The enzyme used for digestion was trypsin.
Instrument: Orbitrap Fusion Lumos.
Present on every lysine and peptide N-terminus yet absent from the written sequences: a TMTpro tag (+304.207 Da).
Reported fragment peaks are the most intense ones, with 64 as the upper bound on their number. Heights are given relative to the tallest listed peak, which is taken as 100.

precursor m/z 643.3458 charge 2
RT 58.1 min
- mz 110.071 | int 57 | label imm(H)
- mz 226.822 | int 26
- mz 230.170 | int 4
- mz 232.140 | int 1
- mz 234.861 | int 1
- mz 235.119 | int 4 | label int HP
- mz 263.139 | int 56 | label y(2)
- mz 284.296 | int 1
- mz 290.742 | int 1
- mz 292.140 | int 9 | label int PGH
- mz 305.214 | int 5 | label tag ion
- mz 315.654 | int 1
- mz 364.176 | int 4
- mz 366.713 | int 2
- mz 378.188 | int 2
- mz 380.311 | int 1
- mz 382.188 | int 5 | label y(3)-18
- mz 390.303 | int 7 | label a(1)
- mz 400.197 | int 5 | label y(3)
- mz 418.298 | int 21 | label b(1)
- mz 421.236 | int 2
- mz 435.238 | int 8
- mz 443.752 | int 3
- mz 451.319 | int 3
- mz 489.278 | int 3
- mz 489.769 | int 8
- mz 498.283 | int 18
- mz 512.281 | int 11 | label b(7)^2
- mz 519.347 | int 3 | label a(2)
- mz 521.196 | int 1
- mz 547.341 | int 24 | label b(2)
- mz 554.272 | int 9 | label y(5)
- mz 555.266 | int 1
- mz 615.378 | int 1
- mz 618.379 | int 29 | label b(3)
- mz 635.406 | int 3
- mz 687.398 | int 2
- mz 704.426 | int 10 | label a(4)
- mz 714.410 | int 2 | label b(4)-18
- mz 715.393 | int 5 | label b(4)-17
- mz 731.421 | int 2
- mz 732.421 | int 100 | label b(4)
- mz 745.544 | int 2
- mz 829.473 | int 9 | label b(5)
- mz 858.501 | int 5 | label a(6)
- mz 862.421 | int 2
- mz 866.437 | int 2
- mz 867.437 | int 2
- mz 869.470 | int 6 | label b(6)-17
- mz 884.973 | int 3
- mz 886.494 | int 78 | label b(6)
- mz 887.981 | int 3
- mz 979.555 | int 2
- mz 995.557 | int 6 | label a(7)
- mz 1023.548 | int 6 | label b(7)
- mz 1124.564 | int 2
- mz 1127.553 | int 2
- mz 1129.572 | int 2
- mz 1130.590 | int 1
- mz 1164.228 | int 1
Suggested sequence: IEANPGHPF
Conf.: very strong, 99%
Formula: C53[13C]7H89N13[15N]2O16 | Calculated mass: 1284.6787 Da | Mass error: -1.3 ppm | Matched intensity: 79% | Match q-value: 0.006 | Source protein: Molybdopterin oxidoreductase, iron-sulfur binding subunit (hmoA, Q6MML9) | Location: 121-129 | Species: Bdellovibrio bacteriovorus | Termini: one end was not made by the enzyme | Residues the ladder does not order: P8-F9